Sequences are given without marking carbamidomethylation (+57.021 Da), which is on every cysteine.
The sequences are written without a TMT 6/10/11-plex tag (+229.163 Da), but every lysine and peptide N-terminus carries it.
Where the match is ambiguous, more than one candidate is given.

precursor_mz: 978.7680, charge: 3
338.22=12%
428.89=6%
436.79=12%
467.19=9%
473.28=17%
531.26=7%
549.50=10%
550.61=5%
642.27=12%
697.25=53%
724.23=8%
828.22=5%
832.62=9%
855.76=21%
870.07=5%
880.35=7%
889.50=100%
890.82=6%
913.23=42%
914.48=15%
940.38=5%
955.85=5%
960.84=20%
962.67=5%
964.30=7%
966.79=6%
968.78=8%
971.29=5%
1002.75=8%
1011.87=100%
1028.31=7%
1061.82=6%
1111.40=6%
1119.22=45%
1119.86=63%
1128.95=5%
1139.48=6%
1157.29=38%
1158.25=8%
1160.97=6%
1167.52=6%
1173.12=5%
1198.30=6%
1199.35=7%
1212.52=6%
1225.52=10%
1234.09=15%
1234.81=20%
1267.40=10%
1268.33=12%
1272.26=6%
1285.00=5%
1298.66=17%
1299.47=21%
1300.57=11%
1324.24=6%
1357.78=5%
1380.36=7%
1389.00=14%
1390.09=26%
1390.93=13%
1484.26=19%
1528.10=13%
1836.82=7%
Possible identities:
1. GLMAGGRPEGQYSEDEDTDTEEYR [99%]
Mods: only the fixed ones; Error: -0.1 ppm; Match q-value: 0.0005; Taxon: Mus musculus; Neutral mass: 2933.282 Da; Order not shown by the fragments: G1-L2, A4-R7, P8-E9, G10-Q11, S13-E14, T20-E21
Annotated peaks: y2 at 338.22, y3 at 467.19, y5 at 697.25, y7 at 913.23, y8 at 1028.31, y9 at 1157.29, y10 at 1272.26, y15 at 1836.82, y22++ at 1268.33, b3 at 531.26, b7++ at 436.79, b11++ at 642.27, b12++ at 724.23, b15++ at 889.50, b17++ at 1011.87, b18++ at 1061.82, b19++ at 1119.86, b21++ at 1234.81, b22++ at 1299.47, b23++ at 1380.36, y9-H2O at 1139.48, b15-H2O++ at 880.35, b20-H2O++ at 1160.97, b21-H2O++ at 1225.52, y9 isotope at 1158.25

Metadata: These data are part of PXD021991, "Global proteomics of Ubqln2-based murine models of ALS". The study's record names Homo sapiens and Mus musculus. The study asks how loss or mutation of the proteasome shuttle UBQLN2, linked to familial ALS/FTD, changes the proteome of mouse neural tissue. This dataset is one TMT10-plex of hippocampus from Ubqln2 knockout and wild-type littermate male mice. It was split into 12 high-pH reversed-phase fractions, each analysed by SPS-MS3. Sample conditions: material: hippocampus; tmt channels: Ubqln2 knockout and wild type littermates mixed; method: TMT10-plex SPS-MS3, Orbitrap Fusion; fraction: 7. Proteins were proteolysed with trypsin. Note that fragmentation was by CID. The fragment scans are low resolution (about ±0.5 m/z).